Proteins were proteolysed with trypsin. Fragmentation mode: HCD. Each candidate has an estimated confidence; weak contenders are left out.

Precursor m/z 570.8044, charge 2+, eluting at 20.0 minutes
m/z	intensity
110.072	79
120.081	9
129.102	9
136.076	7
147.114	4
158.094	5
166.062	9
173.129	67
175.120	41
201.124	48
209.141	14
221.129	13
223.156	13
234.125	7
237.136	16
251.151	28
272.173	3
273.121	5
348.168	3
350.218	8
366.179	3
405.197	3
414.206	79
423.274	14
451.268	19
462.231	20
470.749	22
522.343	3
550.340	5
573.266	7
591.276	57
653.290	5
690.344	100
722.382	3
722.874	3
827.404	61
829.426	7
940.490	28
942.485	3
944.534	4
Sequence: SILHVETADR
Confidence: 0.99
Modifications: none | Theoretical neutral mass: 1139.5935 Da | Precursor error: +0.7 ppm | Intensity explained: 90% | Precursor neutral mass: 1139.594 Da | Order not fixed by the main ion series: S1-I2, T7-D9
Fragment ions: y1+ at 175.12, y4+ at 462.23, y5+ at 591.28, y6+ at 690.34, y7+ at 827.40, y7++ at 414.21, y8+ at 940.49, y8++ at 470.75, b2+ at 201.12, b4+ at 451.27, b5+ at 550.34, y1-NH3+ at 158.09, y2-NH3+ at 273.12, y5-H2O+ at 573.27, y7-H2O++ at 405.20, a2+ at 173.13, a4+ at 423.27, a5+ at 522.34, int HV-CO at 209.14, int LH-CO at 223.16, int HV at 237.14, int LH at 251.15, int HVE-H2O at 348.17, int LHV at 350.22, int HVE at 366.18, Imm-H at 110.07